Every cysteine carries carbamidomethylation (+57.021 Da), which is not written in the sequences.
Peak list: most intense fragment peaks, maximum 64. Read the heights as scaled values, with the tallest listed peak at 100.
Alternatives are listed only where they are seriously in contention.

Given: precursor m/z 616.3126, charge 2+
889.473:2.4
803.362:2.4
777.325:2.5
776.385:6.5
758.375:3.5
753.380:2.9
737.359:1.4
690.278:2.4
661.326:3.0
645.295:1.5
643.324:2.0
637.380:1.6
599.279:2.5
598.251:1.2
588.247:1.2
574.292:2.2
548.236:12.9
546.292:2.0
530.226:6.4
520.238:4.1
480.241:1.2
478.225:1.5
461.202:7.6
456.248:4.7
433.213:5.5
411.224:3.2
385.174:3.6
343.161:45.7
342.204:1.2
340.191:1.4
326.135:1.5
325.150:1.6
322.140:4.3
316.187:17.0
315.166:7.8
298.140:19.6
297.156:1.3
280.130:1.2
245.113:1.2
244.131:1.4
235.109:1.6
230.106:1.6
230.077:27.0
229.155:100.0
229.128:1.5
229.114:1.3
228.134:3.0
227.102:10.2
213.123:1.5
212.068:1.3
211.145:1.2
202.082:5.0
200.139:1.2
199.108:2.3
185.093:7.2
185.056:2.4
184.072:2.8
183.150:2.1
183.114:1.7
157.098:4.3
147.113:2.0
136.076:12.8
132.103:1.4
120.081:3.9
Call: NDILPEAYSPL [confident, 99%]
Modifications: none; Chemical formula: C56H86N12O19; Mass error: -2.1 ppm; Species: Aspergillus oryzae; Stretches of unproven order: N1-D2, P5-A7
Fragment matches:
132.10: y1+
136.08: imm. Y
157.10: int SP-CO
185.09: int SP
199.11: int PE-CO
202.08: a2+
211.15: y2-H2O+
212.07: b2-H2O+
227.10: int PE
229.16: y2+
230.08: b2+
235.11: int AY
280.13: int PEA-H2O
298.14: int PEA
315.17: a3+
316.19: y3+
322.14: int AYS
325.15: b3-H2O+
326.14: b3-NH3+
340.19: int LPE
342.20: int DIL
343.16: b3+
411.22: int LPEA
456.25: b4+
461.20: int PEAY
548.24: int PEAYS
661.33: y6-H2O+
753.38: b7+
758.38: y7-H2O+
776.39: y7+
889.47: y8+

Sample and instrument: The study's record names Lathyrus oleraceus and Aspergillus oryzae RIB40. The study asks how spore inoculum size affects solid-state fermentation of whole yellow pea by Aspergillus oryzae, grown for 7 days. Aqueous extracts of colonized peas from different inoculum sizes were compared by secretome proteomics, alongside enzyme assays, colonization, biomass loss and sporulation. The sample: material: aqueous extract of colonized pea; time: 7 days; medium: whole yellow pea (solid-state fermentation). The digesting enzyme was trypsin. What were the spectra measured on? Orbitrap Exploris 480.